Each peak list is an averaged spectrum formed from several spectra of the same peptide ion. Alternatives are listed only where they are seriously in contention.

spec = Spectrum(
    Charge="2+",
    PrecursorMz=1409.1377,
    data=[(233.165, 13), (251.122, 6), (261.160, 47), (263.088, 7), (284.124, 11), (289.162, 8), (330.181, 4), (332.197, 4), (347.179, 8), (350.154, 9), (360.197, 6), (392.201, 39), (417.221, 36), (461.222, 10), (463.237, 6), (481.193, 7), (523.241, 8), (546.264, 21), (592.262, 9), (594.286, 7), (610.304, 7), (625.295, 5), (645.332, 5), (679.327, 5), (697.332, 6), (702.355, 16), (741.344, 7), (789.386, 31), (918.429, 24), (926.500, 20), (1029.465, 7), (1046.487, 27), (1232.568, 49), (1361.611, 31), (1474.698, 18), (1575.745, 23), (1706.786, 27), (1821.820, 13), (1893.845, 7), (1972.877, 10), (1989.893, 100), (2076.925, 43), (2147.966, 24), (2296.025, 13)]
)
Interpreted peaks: y18 1989.893, y11 1232.568, b2 261.160, y19 2076.925, b3 392.201, y4 417.221, y12 1361.611, y8 789.386, y15 1706.786, y10 1046.487, y9 918.429, y20 2147.966, y14 1575.745, y5 546.264, y13 1474.698, y7 702.355, y16 1821.820, a2 233.165, PAD internal 284.124, y18-NH3 1972.877, MFA internal 350.154, b4 523.241, y2 289.162, b6 741.344, y10-NH3 1029.465, MM internal 263.088, MMFA internal 481.193, y3 360.197, y6 645.332
Peptide call: LFMMFASPADMTLEWQESGVEGANR (confidence 0.99)
Modified residues: none
Monoisotopic mass: 2816.2608 Da
Backbone bonds with an ion: 21 of 24
Taxon: Escherichia coli

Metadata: This sample is of Escherichia coli origin. For these spectra the fragmentation method was HCD.